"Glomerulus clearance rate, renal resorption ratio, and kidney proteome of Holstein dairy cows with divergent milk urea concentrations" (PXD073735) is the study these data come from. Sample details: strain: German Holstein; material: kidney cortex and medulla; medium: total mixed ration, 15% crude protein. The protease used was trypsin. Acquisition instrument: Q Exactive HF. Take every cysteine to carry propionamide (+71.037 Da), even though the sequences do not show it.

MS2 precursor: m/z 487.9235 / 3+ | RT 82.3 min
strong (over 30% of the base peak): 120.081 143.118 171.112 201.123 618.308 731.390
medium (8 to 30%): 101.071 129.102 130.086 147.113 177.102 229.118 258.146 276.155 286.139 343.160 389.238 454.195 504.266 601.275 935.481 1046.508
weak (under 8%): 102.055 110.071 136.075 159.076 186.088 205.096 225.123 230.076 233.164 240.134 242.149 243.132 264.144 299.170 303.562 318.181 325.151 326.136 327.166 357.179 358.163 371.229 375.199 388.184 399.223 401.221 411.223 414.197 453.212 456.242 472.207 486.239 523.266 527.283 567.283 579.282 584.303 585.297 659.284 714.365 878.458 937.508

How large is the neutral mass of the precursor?
1460.749 Da, i.e. (m/z − 1.00728) × 3.

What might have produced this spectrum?
GLDLQGFLNDLEK
ID confidence: 99%

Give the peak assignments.
immonium Q: 101.071
immonium E: 102.055
immonium F: 120.081
y1-H2O: 129.102
y1-NH3: 130.086
a2: 143.118
y1: 147.113
b2: 171.112
GF-CO internal: 177.102
QG internal: 186.088
LD-CO internal: 201.123
GF internal: 205.096
LE-H2O internal: 225.123
LD internal: 229.118
ND internal: 230.076
LQ internal: 242.149
LE internal: 243.132
a3: 258.146
y2: 276.155
b3: 286.139
LQG internal: 299.170
GFL internal: 318.181
LND internal: 343.160
DLQ internal: 357.179
y3-H2O: 371.229
FLN internal: 375.199
y3: 389.238
b4: 399.223
DLQG internal: 414.197
LNDL internal: 456.242
y4: 504.266
y9-H2O++: 523.266
b5: 527.283
b6: 584.303
y5: 618.308
y6-NH3: 714.365
y6: 731.390
y7: 878.458
y8: 935.481
y9-NH3: 1046.508

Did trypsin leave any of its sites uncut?
It has none.

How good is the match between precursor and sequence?
The theoretical value, m/z 487.9243, yields a relative error of -1.7 ppm.

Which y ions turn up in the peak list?
y1, y2, y3, y4, y5, y6, y7 and y8.

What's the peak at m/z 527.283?
m/z 527.283 is assigned as b5, that is, the first 5 residues (GLDLQ), charge 1+.